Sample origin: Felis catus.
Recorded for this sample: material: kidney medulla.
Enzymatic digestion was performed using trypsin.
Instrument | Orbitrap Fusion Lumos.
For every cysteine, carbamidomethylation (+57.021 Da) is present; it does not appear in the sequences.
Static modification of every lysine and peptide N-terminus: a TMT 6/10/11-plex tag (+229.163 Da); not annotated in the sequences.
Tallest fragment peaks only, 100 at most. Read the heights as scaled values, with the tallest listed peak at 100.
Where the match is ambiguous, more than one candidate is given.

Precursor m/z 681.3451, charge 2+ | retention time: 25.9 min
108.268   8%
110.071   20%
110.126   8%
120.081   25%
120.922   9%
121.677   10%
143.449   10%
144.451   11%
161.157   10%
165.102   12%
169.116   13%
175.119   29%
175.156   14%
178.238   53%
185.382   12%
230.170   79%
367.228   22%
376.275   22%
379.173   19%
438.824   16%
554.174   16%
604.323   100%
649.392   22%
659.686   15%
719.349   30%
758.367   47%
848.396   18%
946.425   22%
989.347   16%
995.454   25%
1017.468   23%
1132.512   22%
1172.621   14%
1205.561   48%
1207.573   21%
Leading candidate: HFEN[Deamidated]GMAVAR
Chance of being right: 0.99
Molecular formula: C56[13C]4H93N16[15N]O17S | Monoisotopic mass: 1360.6761 Da | Intensity explained: 52% | Protein: Cystathionine gamma-lyase (CTH, A0ABI7Y2U1) | Location: 269-278 | Order taken from the database: G5-M6, V8-A9
Labelled peaks: 110.071: imm(H), 120.081: imm(F), 175.119: y1, 230.170: cleaved tag, 367.228: b1, 604.323: y6, 719.349: y7, 758.367: b4, 848.396: y8, 946.425: b6, 995.454: y9, 1017.468: b7